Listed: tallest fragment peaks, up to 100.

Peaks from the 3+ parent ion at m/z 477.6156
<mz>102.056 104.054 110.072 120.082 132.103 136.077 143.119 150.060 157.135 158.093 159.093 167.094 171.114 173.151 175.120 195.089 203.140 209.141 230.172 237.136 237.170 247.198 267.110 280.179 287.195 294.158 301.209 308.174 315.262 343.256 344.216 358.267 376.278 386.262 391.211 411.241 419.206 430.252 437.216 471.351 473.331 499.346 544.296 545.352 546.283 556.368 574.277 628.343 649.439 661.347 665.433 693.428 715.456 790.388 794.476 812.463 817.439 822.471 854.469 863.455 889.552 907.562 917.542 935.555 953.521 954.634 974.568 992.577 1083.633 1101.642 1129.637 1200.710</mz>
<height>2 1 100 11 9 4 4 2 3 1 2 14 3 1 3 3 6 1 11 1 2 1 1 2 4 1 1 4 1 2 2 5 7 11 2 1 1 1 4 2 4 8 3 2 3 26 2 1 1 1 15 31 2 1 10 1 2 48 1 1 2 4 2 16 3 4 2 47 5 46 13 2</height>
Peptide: [TMT6plex]-GVLGHELGHVAL
How sure: high
Modifications: a TMT 6/10/11-plex tag on the N-terminus
Elemental formula: C62[13C]4H108N17[15N]O17
Error: +0.4 ppm
Share of listed intensity explained: 83%
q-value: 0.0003
Stretches of unproven order: none
Peaks accounted for:
* 132.10 = y1
* 203.14 = y2
* 287.20 = b1
* 386.26 = b2
* 499.35 = b3
* 556.37 = b4
* 693.43 = b5
* 822.47 = b6
* 935.56 = b7
* 992.58 = b8
* 1129.64 = b9
* 917.54 = b7-H2O
* 974.57 = b8-H2O
* 358.27 = a2
* 471.35 = a3
* 665.43 = a5
* 794.48 = a6
* 907.56 = a7
* 1101.64 = a9
* 143.12 = internal LG-CO
* 167.09 = internal GH-CO
* 171.11 = internal LG
* 195.09 = internal GH
* 209.14 = internal HV-CO
* 237.14 = internal HV
* 267.11 = internal HE
* 294.16 = internal GHV
* 308.17 = internal LGH
* 437.22 = internal LGHE
* 102.06 = immonium E
* 110.07 = immonium H
* 230.17 = cleaved tag

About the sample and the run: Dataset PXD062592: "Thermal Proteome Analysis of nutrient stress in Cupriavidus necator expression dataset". Species of origin: Cupriavidus necator H16. Conditions of this sample: strain: H16; material: cells. Digestion protease: trypsin. Recorded on Q Exactive. Peaks come from MaxQuant's processed lists, in which most multiply charged fragments are given as 1+.